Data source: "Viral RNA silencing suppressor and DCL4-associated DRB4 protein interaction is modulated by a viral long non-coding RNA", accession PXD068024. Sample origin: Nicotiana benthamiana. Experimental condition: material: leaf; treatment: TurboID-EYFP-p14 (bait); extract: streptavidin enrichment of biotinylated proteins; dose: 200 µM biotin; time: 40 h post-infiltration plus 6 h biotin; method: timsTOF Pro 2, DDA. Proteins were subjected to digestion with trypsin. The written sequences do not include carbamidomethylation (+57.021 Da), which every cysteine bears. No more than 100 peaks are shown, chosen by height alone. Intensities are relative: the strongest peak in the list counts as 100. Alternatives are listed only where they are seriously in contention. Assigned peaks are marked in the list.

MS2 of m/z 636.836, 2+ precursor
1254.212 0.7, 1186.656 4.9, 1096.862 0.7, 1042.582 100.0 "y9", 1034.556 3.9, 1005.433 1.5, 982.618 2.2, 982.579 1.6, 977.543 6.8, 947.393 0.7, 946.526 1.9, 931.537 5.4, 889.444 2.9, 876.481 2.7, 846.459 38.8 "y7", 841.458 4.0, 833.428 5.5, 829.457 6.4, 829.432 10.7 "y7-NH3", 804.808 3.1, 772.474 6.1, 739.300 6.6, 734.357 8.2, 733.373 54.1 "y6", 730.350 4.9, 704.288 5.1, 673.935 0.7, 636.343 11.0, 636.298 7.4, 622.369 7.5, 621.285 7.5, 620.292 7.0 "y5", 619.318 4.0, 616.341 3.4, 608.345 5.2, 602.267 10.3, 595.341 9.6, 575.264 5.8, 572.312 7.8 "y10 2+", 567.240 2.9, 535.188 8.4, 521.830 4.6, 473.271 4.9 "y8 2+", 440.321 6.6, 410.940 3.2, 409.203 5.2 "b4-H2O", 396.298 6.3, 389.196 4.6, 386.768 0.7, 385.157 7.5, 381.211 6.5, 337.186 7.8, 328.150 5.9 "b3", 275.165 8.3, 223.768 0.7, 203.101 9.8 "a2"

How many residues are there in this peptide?
It contains 11 residues.

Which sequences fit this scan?
ETPVIIQDTEK
Certainty: 0.99

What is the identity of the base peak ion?
You are looking at y9 at m/z 1042.582, which corresponds to the last 9 residues (PVIIQDTEK), charge 1+.

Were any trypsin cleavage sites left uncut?
None were missed.